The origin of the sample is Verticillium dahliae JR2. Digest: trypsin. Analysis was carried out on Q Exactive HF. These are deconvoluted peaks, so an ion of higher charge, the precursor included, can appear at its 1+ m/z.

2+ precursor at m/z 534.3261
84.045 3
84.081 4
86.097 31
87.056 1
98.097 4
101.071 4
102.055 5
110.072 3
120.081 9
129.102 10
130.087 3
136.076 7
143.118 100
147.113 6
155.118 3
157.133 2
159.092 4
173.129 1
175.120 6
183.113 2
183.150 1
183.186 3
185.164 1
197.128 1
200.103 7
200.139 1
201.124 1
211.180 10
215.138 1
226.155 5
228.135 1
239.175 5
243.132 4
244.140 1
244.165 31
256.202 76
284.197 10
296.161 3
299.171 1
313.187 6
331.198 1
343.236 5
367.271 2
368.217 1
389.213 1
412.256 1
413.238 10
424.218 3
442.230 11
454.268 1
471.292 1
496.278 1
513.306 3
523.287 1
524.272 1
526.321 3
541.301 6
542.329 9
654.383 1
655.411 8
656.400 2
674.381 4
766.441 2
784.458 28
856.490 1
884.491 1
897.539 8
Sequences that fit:
1. [+57.0215]-LLEIAQVPK (confidence 90%)
Modified residues: carbamidomethylation on the N-terminus
Elemental formula: C49H86N12O14
Monoisotopic mass: 1066.6386 Da
Intensity explained: 80%
Cleavages seen: 8 of 8
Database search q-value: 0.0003
Observed mass: 1066.638 Da
Order taken from the database: none
Annotation: 143.118 (a1), 256.202 (a2), 86.097 (Imm-L/I), 244.165 (y2), 784.458 (y7), 442.230 (int. EIAQ), 284.197 (b2), 129.102 (y1-H2O), 413.238 (b3), 542.329 (y5), 897.539 (y8), 655.411 (y6), 200.103 (int. AQ), 147.113 (y1), 313.187 (int. IAQ), 343.236 (y3), 226.155 (y2-H2O), 102.055 (Imm-E), 243.132 (int. LE), 84.081 (Imm-K-NH3), 101.071 (Imm-Q), 84.045 (Imm-E-H2O), 130.087 (y1-NH3), 526.321 (b4), 766.441 (y7-H2O), 412.256 (int. IAQV), 197.128 (int. VP), 200.139 (int. QV-CO), 215.138 (int. LE-CO), 228.135 (int. QV), 299.171 (int. AQV), 471.292 (y4), 454.268 (y4-NH3)